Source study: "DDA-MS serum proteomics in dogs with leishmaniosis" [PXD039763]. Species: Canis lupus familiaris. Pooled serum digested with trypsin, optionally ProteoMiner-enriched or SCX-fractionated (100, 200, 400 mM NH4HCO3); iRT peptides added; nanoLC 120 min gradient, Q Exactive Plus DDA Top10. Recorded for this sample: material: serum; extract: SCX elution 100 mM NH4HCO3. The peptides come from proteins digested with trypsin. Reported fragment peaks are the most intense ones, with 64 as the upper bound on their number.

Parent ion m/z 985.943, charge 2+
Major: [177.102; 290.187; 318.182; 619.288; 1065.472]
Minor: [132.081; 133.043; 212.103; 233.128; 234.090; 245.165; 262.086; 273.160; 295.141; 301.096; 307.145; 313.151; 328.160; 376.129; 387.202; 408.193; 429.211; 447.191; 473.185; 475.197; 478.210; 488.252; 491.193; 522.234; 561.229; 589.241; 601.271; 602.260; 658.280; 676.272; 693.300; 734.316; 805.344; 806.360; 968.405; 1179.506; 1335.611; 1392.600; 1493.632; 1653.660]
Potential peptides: {"[Carbamidomethyl]-FLC[Carbamidomethyl]TGGVNPYADPNTC[Carbamidomethyl]K": "75%", "something else": "25%"}
Identified fragments: 133.043 [immonium C(cam)]; 177.102 [a1]; 212.103 [internal NP]; 234.090 [internal C[Carbamidomethyl]T-CO]; 262.086 [internal C[Carbamidomethyl]T]; 290.187 [a2]; 295.141 [internal PNT-H2O]; 307.145 [y2]; 313.151 [internal PNT]; 318.182 [b2]; 328.160 [internal GGVN]; 376.129 [internal NTC[Carbamidomethyl]]; 408.193 [y3]; 447.191 [internal PYAD]; 473.185 [internal PNTC[Carbamidomethyl]]; 478.210 [b3]; 522.234 [y4]; 601.271 [y5-H2O]; 602.260 [y5-NH3]; 619.288 [y5]; 658.280 [internal PYADPN]; 693.300 [b6]; 734.316 [y6]; 805.344 [y7]; 968.405 [y8]; 1065.472 [y9]; 1179.506 [y10]; 1335.611 [y12]; 1392.600 [y13]